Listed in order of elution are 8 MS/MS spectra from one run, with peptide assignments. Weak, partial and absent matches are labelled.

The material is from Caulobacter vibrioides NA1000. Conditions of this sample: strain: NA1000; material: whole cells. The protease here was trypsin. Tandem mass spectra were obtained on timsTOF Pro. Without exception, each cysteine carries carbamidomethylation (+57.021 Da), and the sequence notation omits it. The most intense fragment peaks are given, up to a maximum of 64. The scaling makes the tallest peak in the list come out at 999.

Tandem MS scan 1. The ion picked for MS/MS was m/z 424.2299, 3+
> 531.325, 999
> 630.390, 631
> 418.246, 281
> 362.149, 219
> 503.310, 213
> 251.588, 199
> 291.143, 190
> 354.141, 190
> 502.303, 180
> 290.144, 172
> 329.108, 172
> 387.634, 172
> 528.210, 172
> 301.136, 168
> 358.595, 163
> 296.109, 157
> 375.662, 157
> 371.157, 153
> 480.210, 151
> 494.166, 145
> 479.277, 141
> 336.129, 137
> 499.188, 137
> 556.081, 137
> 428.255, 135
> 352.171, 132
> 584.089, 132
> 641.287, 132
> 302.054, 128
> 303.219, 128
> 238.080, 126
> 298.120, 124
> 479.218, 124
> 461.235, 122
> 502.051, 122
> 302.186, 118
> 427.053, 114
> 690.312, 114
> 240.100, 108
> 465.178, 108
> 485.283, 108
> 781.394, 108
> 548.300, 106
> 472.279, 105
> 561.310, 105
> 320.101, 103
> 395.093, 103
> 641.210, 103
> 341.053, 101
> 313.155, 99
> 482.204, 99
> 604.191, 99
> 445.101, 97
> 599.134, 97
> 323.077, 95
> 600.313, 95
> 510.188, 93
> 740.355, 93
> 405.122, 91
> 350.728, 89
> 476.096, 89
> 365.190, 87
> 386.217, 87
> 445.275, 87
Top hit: GT(-h2o)GNSEIVLDRK
How sure: very low
Not ruled out: GTGNS(-h2o)EIVLDRK (very low); GTGNSE(-h2o)IVLDRK (very low)
Fragment annotation, assuming the first:
- 531.325: y4
- 630.390: y5
- 418.246: y3
- 528.210: b6
- 428.255: y7-NH3++
- 641.287: b7
- 303.219: y2
- 510.188: b6-H2O
- 740.355: b8

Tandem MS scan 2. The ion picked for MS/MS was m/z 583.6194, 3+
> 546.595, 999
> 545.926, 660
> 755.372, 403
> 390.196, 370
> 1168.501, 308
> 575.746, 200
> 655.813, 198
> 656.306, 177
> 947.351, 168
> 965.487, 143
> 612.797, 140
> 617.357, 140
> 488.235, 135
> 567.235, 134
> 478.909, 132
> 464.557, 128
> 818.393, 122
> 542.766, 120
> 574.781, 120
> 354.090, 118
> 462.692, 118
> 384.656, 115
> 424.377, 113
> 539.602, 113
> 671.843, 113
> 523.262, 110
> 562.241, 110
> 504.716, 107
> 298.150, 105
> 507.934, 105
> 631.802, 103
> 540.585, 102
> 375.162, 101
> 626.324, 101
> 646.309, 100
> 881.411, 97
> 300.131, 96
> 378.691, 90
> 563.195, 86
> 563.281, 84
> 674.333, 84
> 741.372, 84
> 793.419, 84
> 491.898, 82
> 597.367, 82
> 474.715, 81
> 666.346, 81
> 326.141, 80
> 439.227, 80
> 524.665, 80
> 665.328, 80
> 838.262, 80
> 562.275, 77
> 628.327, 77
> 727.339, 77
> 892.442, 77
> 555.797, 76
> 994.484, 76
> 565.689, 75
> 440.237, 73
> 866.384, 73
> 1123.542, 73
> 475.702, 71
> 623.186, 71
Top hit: LPGGNPEQ(deam)SIEHVDAGK
How sure: low
Fragment annotation:
- 545.926: y16+++
- 755.372: y7
- 390.196: y4
- 655.813: y12++
- 818.393: y16++
- 542.766: y10++
- 626.324: y6
- 881.411: b9
- 439.227: b5
- 665.328: b7
- 994.484: b10
- 1123.542: b11

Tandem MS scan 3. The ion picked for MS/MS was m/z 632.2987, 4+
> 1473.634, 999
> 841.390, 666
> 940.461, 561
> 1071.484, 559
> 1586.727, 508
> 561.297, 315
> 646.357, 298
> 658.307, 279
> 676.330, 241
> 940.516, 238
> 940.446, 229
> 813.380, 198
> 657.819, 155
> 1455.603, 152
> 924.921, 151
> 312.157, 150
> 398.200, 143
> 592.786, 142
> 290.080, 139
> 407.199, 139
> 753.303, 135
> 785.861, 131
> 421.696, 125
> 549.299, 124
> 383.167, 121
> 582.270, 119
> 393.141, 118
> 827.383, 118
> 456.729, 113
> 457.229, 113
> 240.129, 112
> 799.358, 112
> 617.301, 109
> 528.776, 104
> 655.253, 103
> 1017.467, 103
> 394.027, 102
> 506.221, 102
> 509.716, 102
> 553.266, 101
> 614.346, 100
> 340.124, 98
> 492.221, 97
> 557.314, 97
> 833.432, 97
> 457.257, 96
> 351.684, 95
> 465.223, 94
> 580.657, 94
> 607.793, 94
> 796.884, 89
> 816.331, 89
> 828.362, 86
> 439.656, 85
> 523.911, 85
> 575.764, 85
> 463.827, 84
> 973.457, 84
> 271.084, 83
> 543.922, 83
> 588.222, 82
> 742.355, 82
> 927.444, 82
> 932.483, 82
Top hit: IGADHSPYVICELSGNHN(deam)GSLER
How sure: high
Fragment annotation:
- 1473.634: y13
- 841.390: b8
- 1071.484: y10
- 1586.727: y14
- 561.297: y5
- 658.307: y6-H2O
- 676.330: y6
- 940.446: b9
- 813.380: y7
- 1455.603: y13-H2O
- 924.921: y16++
- 592.786: y11++
- 290.080: int CE
- 407.199: y7++
- 340.124: int DHS
- 973.457: y17++
- 927.444: y8

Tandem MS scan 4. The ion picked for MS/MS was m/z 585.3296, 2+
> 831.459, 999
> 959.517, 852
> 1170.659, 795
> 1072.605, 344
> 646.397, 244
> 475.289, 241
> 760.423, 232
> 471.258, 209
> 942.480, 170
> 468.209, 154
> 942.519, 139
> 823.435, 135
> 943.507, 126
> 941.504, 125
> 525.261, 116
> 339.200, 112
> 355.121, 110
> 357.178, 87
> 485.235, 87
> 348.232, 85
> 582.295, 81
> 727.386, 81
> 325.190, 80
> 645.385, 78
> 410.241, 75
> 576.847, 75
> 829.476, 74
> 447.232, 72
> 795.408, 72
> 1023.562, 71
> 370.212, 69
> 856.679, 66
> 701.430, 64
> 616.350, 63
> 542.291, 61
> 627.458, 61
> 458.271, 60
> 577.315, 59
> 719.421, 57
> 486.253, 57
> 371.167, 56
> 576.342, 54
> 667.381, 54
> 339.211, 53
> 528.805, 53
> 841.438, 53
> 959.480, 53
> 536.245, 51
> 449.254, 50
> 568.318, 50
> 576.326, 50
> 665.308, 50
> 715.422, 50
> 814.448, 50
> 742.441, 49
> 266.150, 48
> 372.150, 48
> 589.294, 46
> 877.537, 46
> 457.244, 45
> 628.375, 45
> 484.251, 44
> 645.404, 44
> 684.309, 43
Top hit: PLQADGLQSLK
How sure: high
Specificity: one end was not made by the enzyme
Fragment annotation:
- 831.459: y8
- 959.517: y9
- 1072.605: y10
- 475.289: y4
- 760.423: y7
- 471.258: y9-H2O++
- 942.480: y9-NH3
- 823.435: b8
- 941.504: y9-H2O
- 525.261: b5
- 339.200: b3
- 357.178: int ADGL
- 582.295: b6
- 645.385: y6
- 410.241: b4
- 1023.562: b10
- 576.326: precursor-H2O++
- 372.150: int QADG
- 628.375: y6-NH3

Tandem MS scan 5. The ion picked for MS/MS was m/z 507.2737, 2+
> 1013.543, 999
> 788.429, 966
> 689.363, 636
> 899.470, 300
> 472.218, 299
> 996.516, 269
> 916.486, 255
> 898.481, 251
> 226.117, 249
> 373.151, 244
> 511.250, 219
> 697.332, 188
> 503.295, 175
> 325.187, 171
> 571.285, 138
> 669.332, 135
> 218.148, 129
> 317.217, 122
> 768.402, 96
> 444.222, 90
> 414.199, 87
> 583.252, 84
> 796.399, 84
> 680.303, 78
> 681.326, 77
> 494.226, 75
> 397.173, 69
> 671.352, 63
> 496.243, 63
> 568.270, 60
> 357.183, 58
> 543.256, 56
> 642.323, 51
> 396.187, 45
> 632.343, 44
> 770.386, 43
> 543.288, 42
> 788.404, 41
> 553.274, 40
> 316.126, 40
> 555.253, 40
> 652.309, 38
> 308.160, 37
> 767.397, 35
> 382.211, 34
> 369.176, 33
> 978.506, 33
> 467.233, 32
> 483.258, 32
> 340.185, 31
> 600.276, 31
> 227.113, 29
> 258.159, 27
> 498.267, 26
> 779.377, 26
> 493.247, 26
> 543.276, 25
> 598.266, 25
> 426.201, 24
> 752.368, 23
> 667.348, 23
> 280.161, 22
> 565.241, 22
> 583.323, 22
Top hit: PQVGEWVAK
How sure: high
Specificity: one end was not made by the enzyme
Fragment annotation:
- 1013.543: precursor
- 788.429: y7
- 689.363: y6
- 899.470: y8-NH3
- 472.218: int VGEW
- 916.486: y8
- 898.481: y8-H2O
- 226.117: b2
- 373.151: int GEW
- 511.250: b5
- 697.332: b6
- 503.295: y4
- 325.187: b3
- 669.332: a6
- 218.148: y2
- 317.217: y3
- 768.402: a7
- 414.199: int QVGE
- 796.399: b7
- 680.303: b6-NH3
- 494.226: b5-NH3
- 671.352: y6-H2O
- 632.343: y5
- 316.126: int EW
- 308.160: b3-NH3
- 382.211: b4
- 483.258: a5
- 498.267: precursor-H2O++
- 779.377: b7-NH3
- 493.247: b5-H2O

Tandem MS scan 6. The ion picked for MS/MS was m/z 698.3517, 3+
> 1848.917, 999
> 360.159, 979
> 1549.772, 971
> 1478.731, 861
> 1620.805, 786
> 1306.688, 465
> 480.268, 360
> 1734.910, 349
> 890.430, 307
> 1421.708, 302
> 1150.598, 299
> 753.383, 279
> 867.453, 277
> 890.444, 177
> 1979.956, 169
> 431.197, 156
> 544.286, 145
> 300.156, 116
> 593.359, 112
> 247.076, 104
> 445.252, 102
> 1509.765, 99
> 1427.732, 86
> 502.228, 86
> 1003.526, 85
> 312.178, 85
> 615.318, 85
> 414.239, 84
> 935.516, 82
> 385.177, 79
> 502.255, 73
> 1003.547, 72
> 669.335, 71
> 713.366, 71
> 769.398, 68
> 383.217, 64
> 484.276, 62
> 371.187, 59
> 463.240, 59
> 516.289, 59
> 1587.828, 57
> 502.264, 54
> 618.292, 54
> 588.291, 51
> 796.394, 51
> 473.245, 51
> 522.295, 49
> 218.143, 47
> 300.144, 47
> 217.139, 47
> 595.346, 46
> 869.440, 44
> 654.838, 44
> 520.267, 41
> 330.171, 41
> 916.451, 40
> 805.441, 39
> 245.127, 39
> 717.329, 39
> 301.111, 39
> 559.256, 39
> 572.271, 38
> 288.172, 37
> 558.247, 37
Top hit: LMDLAAGN(deam)GVFLHCLPAHR
How sure: high
Fragment annotation:
- 1848.917: y17
- 360.159: b3
- 1549.772: y14
- 1478.731: y13
- 1620.805: y15
- 1306.688: y11
- 480.268: y4
- 1421.708: y12
- 1150.598: y9
- 753.383: y6
- 867.453: y16++
- 890.444: y7
- 1979.956: y18
- 431.197: int MDLA
- 544.286: b5
- 300.156: int DLA
- 593.359: y5
- 247.076: int MD
- 445.252: a4
- 1003.526: y8
- 312.178: y2
- 615.318: b6
- 383.217: y3
- 463.240: y4-NH3
- 516.289: a5
- 502.264: y8++
- 473.245: b4
- 217.139: a2
- 916.451: y17-NH3++
- 558.247: int FLHC

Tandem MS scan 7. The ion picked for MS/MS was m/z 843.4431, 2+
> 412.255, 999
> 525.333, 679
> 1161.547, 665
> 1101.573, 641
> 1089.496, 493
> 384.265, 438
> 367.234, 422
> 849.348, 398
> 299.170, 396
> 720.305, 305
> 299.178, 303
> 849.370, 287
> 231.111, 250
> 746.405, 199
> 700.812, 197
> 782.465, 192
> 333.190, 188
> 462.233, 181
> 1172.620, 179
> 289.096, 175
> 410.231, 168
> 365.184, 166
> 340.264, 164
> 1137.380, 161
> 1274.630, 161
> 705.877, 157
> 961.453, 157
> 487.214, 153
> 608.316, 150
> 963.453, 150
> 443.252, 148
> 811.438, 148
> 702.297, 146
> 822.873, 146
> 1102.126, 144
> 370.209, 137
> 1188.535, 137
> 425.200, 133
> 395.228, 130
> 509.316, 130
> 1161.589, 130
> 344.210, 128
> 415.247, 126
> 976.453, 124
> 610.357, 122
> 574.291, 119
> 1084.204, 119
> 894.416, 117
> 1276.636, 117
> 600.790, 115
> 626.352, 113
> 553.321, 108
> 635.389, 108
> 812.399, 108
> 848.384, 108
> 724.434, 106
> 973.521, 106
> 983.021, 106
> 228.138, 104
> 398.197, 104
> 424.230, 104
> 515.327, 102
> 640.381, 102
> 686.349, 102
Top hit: AINIIAQLEQ(deam)EESAR
How sure: fairly high
Fragment annotation:
- 412.255: b4
- 525.333: b5
- 1161.547: y10
- 849.348: y7
- 299.170: b3
- 720.305: y6
- 333.190: y3
- 462.233: y4
- 1274.630: y11
- 702.297: y6-H2O
- 395.228: b4-NH3
- 724.434: b7

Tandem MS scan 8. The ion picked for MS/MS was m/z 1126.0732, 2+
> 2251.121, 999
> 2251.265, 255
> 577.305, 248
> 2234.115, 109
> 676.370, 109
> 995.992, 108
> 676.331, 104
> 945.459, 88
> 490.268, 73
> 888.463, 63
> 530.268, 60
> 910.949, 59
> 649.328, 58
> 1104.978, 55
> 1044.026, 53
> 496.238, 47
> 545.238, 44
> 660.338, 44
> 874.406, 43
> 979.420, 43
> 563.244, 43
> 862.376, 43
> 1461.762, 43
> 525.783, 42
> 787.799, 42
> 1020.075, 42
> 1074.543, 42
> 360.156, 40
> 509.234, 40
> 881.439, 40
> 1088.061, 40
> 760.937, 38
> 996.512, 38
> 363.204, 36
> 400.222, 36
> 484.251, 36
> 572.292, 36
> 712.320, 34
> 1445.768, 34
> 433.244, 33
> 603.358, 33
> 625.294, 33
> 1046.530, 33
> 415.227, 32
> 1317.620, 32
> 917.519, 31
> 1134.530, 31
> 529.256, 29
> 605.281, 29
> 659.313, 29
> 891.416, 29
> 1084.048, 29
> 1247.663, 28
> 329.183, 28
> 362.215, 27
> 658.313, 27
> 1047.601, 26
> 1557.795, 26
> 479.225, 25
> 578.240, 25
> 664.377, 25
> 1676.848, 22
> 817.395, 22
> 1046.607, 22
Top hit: FITAGN(deam)ASQLSDGAAAVVVMEAK
How sure: fairly high
Fragment annotation:
- 2251.121: precursor
- 577.305: y5
- 676.370: y6
- 995.992: y21++
- 676.331: b7
- 945.459: y20++
- 490.268: b5
- 1044.026: y22-NH3++
- 874.406: b9-NH3
- 360.156: int VME
- 881.439: y18++
- 400.222: int ASQL
- 572.292: y12-NH3++
- 433.244: b4
- 415.227: b4-H2O
- 917.519: y9
- 659.313: b7-NH3
- 891.416: b9
- 329.183: y3-H2O
- 658.313: b7-H2O
- 1557.795: y16-H2O